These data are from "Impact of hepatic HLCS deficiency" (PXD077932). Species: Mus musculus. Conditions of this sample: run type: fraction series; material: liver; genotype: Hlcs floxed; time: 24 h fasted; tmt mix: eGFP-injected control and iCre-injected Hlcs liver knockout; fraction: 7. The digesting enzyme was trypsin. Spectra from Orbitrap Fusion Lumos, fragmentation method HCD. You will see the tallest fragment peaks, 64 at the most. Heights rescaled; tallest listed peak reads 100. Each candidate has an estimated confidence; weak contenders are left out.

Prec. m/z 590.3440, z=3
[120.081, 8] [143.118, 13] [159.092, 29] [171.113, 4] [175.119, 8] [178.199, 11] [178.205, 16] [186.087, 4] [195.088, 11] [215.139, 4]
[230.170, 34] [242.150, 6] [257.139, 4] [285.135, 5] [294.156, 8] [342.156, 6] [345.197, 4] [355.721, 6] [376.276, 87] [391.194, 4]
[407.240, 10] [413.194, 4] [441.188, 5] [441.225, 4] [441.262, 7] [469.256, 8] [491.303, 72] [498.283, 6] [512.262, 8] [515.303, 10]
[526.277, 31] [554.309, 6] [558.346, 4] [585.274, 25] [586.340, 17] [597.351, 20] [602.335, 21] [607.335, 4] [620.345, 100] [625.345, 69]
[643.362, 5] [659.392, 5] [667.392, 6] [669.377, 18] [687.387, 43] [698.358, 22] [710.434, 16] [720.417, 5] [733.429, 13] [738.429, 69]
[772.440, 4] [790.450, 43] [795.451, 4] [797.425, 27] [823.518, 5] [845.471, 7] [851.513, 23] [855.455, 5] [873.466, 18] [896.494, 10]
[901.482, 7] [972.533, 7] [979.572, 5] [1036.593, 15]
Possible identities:
1. LAFHGVLLQGLEDK[+229.1629] (confidence 0.99)
Mods: a TMT 6/10/11-plex tag on K14 | Theoretical neutral mass: 1768.0086 Da | Explained intensity: 69% | Backbone bonds with an ion: 10 of 13 | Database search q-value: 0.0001 | Neutral mass: 1768.010 Da | Residues the ladder does not order: L1-H4
Peak annotations: [(376.276, "y_1"), (491.303, "y_2"), (620.345, "y_3"), (733.429, "y_4"), (790.450, "y_5"), (469.256, "b_4"), (526.277, "b_5"), (625.345, "b_6"), (738.429, "b_7"), (851.513, "b_8"), (979.572, "b_9"), (1036.593, "b_10"), (602.335, "y_3-H2O"), (772.440, "y_5-H2O"), (901.482, "y_6-NH3"), (607.335, "b_6-H2O"), (720.417, "b_7-H2O"), (441.262, "a_4"), (498.283, "a_5"), (597.351, "a_6"), (710.434, "a_7"), (823.518, "a_8"), (143.118, "internal-GL-CO"), (171.113, "internal-GL"), (186.087, "internal-QG"), (195.088, "internal-HG"), (242.150, "internal-LQ"), (257.139, "internal-FH-CO"), (285.135, "internal-FH"), (294.156, "internal-HGV"), (342.156, "internal-FHG"), (407.240, "internal-HGVL"), (413.194, "internal-AFHG"), (441.225, "internal-FHGV"), (120.081, "imm(F)"), (230.170, "tag ion")]